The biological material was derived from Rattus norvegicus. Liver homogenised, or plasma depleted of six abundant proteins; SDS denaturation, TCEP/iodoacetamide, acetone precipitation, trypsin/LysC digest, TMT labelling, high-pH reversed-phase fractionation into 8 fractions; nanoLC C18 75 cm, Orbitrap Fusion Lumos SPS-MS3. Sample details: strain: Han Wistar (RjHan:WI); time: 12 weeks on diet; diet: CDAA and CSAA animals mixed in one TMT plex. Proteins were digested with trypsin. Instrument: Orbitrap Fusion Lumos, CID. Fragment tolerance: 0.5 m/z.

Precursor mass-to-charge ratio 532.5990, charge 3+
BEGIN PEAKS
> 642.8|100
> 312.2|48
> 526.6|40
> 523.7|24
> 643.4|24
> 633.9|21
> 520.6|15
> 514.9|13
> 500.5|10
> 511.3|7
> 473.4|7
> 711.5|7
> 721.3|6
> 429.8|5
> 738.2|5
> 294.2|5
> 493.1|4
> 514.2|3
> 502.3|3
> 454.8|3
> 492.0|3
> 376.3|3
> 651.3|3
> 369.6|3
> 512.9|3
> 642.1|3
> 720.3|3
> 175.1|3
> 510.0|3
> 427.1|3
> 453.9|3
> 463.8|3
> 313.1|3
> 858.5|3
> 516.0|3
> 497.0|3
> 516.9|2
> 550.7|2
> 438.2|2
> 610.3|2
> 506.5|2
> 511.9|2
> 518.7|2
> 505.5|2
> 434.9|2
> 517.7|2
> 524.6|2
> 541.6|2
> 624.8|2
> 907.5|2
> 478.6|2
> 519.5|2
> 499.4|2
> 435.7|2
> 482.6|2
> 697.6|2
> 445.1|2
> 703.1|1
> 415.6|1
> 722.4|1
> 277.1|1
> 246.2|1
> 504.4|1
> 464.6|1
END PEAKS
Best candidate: [+229.1629]-GTVSFHSHSDHR
Posterior probability: 0.99
Chemical formula: C65[13C]4H103N22[15N]O21; Calculated mass: 1594.7803 Da; Precursor error: -3.2 ppm; Explained intensity: 56%; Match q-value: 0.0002; Observed mass: 1594.775 Da
Fragment assignments:
* 175.1 = y1
* 294.2 = y2-H2O
* 312.2 = y2
* 369.6 = y6++
* 427.1 = y3
* 438.2 = y7++
* 473.4 = b7++
* 514.2 = y4
* 526.6 = p-H2O+++
* 633.9 = b10-H2O++
* 642.8 = b10++
* 651.3 = y5
* 711.5 = b11++
* 738.2 = y6
* 858.5 = b6